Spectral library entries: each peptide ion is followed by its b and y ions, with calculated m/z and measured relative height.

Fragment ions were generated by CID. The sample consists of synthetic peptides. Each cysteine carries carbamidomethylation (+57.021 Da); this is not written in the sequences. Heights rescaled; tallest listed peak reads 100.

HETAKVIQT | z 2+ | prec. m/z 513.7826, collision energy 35
248.124	16	y_2+
267.109	65	b_2+
284.148	1	b_5++
333.682	1	b_6++
361.208	8	y_3+
368.156	8	b_3+
380.732	2	y_7++
390.224	10	b_7++
439.194	12	b_4+
445.253	53	y_8++
454.253	56	b_8++
460.277	3	y_4+
567.289	11	b_5+
588.372	5	y_5+
659.409	14	y_6+
666.357	15	b_6+
760.456	100	y_7+
779.441	50	b_7+
889.499	40	y_8+
907.500	3	b_8+

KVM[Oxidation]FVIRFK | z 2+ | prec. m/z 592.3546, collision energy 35
228.171	3	b_2+
282.187	1	y_4++
294.181	3	y_2+
311.175	3	b_5++
331.721	1	y_5++
375.206	9	b_3+
405.255	1	y_6++
445.768	5	b_7++
450.282	7	y_3+
478.773	13	y_7++
519.302	6	b_8++
522.274	2	b_4+
528.307	100	y_8++
563.366	17	y_4+
621.343	3	b_5+
662.435	9	y_5+
734.427	4	b_6+
809.503	14	y_6+
890.528	3	b_7+
956.539	13	y_7+
1037.596	3	b_8+
1055.607	9	y_8+

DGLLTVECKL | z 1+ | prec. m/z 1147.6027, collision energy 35
399.224	3	b_4+
420.228	17	y_3+
500.271	5	b_5+
549.270	23	y_4+
599.340	6	b_6+
648.339	16	y_5+
728.383	11	b_7+
749.386	26	y_6+
862.470	16	y_7+
888.413	15	b_8+
975.554	6	y_8+
1016.508	27	b_9+
1032.576	100	y_9+

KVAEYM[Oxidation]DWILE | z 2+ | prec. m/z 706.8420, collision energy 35
228.171	1	b_2+
261.145	31	y_2+
296.160	1	b_5++
299.208	2	b_3+
374.229	3	y_3+
427.192	1	b_7++
428.250	11	b_4+
520.231	3	b_8++
560.308	14	y_4+
576.773	12	b_9++
591.314	6	b_5+
633.315	56	b_10++
675.335	9	y_5+
738.349	5	b_6+
822.370	3	y_6+
853.376	4	b_7+
985.434	6	y_7+
1039.455	16	b_8+
1114.476	3	y_8+
1152.539	100	b_9+
1185.513	2	y_9+
1265.623	15	b_10+
1284.582	1	y_10+

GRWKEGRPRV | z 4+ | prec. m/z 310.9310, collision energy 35
107.569	1	b_2++
118.086	1	y_1+
176.452	1	y_4+++
186.124	6	y_3++
195.459	1	y_5+++
200.608	1	b_3++
214.130	27	b_2+
238.473	1	y_6+++
238.794	1	b_6+++
264.656	6	b_4++
274.187	2	y_2+
281.172	3	y_7+++
290.828	21	b_7+++
292.685	65	y_5++
323.179	1	b_8+++
329.177	14	b_5++
343.198	11	y_8+++
357.206	100	y_6++
357.688	43	b_6++
371.240	17	y_3+
400.209	18	b_3+
421.254	19	y_7++
435.738	1	b_7++
484.265	1	b_8++
514.293	2	y_8++
528.304	5	b_4+
657.347	1	b_5+

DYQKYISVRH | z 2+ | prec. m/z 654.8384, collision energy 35
279.098	8	b_2+
306.185	1	y_5++
312.178	8	y_2+
406.203	1	b_6++
407.156	11	b_3+
411.246	5	y_3+
449.719	1	b_7++
451.764	7	y_7++
498.278	47	y_4+
499.253	22	b_8++
515.793	11	y_8++
535.251	5	b_4+
577.304	17	b_9++
597.325	65	y_9++
611.362	58	y_5+
698.314	20	b_5+
774.426	100	y_6+
811.398	17	b_6+
898.430	2	b_7+
902.521	39	y_7+
997.499	4	b_8+
1030.579	5	y_8+
1153.600	33	b_9+
1193.643	1	y_9+

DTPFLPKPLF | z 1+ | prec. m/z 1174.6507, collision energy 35
376.223	21	y_3+
461.203	4	b_4+
504.318	4	y_4+
574.287	9	b_5+
601.371	77	y_5+
671.340	3	b_6+
714.455	11	y_6+
799.435	2	b_7+
861.523	4	y_7+
896.488	3	b_8+
958.576	46	y_8+
1009.572	14	b_9+
1059.624	100	y_9+

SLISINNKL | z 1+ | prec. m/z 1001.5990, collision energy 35
314.207	5	b_3+
374.240	11	y_3+
401.239	12	b_4+
488.283	77	y_4+
514.324	7	b_5+
601.367	31	y_5+
628.366	12	b_6+
688.399	100	y_6+
742.409	28	b_7+
801.483	54	y_7+
870.504	34	b_8+
914.567	3	y_8+